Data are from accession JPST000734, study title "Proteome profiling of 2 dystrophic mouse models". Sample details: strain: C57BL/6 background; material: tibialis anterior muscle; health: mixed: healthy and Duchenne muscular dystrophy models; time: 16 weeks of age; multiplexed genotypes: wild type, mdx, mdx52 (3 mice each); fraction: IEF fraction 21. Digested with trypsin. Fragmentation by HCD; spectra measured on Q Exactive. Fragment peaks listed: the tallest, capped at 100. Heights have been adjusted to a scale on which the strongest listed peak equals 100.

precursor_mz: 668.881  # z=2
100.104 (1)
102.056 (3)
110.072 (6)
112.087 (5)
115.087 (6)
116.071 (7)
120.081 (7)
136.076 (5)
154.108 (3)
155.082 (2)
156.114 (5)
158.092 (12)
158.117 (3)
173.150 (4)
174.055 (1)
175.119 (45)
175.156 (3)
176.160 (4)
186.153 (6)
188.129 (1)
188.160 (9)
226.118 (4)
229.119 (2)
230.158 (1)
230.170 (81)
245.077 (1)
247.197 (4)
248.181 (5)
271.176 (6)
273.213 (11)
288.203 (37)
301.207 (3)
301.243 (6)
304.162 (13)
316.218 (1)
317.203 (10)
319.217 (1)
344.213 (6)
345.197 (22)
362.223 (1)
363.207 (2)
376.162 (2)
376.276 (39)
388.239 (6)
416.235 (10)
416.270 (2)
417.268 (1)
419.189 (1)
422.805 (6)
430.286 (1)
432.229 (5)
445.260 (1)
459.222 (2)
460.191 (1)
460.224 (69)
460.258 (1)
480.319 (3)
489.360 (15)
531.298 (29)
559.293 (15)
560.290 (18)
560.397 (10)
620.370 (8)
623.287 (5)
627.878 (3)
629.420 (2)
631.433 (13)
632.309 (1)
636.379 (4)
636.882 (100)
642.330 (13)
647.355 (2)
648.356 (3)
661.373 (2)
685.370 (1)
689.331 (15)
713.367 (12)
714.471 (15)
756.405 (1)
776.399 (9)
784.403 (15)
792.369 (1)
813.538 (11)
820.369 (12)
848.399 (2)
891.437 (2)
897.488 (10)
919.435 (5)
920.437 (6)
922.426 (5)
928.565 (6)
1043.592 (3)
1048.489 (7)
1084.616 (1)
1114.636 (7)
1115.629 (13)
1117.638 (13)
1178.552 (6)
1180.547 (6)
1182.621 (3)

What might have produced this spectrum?
[TMT6plex]-DDVM[Oxidation]AALK[TMT6plex]
Confidence: high, 99%

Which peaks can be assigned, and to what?
230.17 → tag ion
316.22 → y4++
317.20 → a1
345.20 → b1
376.28 → y1
432.23 → a2
460.22 → b2
489.36 → y2
531.30 → a3
559.29 → b3
560.40 → y3
631.43 → y4
636.88 → p-CH4SO++
642.33 → b4-CH4SO
713.37 → b5-CH4SO
714.47 → y5-CH4SO
784.40 → b6-CH4SO
813.54 → y6-CH4SO
848.40 → b6
897.49 → b7-CH4SO
928.57 → y7-CH4SO
Probable second peptide in the scan: [TMT6plex]-NTDEMVELR, 2+, precursor 668.34. Ions: y1 175.12, y2 288.20, b2 445.26, b3 560.29, y5 647.36, b4 689.33, y6 776.40, b5 820.37, b6 919.44, b7 1048.49